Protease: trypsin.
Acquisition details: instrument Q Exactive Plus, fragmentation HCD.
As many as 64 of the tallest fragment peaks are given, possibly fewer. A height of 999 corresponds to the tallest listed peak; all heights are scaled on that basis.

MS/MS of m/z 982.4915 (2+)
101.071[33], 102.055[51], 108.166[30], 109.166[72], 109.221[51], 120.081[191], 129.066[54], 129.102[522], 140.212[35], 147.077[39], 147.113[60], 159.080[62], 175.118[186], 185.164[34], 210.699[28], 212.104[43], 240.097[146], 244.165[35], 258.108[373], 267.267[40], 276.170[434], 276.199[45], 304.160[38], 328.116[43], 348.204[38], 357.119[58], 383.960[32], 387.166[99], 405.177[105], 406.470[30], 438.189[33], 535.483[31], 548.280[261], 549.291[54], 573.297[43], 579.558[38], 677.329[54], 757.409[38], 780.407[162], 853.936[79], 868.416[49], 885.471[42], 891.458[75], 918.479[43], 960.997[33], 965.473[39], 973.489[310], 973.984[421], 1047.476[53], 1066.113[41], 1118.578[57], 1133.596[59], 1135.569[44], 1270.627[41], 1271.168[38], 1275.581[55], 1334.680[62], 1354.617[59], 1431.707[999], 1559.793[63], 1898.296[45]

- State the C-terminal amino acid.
  The residue is arginine (R).

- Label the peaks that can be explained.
  m/z 175.12: y1 +R
m/z 304.16: y2 +E
m/z 548.28: y4 +PF
m/z 677.33: y5 +E
m/z 891.46: y7 +TL
m/z 1118.58: y9 +QV
m/z 1334.68: y11 +SE
m/z 1431.71: y12 +P
m/z 1559.79: y13 +K
m/z 780.41: y13 2+
m/z 853.94: y14 2+ +F
m/z 258.11: b2 +EQ
m/z 405.18: b3 +F
m/z 240.10: b2-H2O
m/z 387.17: b3-H2O
m/z 1270.63: b11-NH3
m/z 102.06: a1
m/z 973.49: parent-H2O 2+
m/z 973.98: parent-NH3 2+
m/z 276.17: internal FK
m/z 101.07: imm. Q
m/z 120.08: imm. F

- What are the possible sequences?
  EQFKPSEQVTLEPFER
Conf.: 0.99

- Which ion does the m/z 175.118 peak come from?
  The peak at m/z 175.118 is y1: the last residue (R), charge 1+.

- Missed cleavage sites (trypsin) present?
  It has none.